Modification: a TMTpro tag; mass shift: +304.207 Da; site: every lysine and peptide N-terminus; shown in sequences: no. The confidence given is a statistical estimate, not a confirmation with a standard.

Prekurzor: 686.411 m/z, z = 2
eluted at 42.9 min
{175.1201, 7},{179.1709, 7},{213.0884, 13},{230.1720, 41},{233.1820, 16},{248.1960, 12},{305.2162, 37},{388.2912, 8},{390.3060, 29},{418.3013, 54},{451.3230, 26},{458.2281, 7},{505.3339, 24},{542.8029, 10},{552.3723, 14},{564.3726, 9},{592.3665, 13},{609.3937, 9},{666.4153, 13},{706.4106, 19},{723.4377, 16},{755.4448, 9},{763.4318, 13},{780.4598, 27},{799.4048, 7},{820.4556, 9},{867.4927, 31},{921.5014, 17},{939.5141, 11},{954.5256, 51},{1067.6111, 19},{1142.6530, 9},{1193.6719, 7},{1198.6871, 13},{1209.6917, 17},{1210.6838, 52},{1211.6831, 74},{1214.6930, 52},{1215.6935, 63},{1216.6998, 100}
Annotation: y1 +K at 451.32 | y2 +T at 552.37 | y3 +G at 609.39 | y4 +G at 666.42 | y5 +G at 723.44 | y6 +G at 780.46 | y7 +S at 867.49 | y8 +S at 954.53 | b1 +L at 418.30 | b2 +S at 505.33 | b3 +S at 592.37 | b5 +GG at 706.41 | b6 +G at 763.43 | b7 +G at 820.46 | b8 +T at 921.50 | a1 at 390.31 | a3 at 564.37 | intact tag at 305.22
Putative peptide: LSSGGGGTK
Probability correct: 0.99
Calculated mass: 1370.8015 Da
Bond coverage: 8 of 8
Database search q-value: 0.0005
Species: Mus musculus

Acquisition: Organism: Mus musculus. Sample details: run type: fraction series; material: hippocampus; fraction: 6. Protease used: trypsin. MS2 spectra: HCD, acquired on Orbitrap Exploris 480.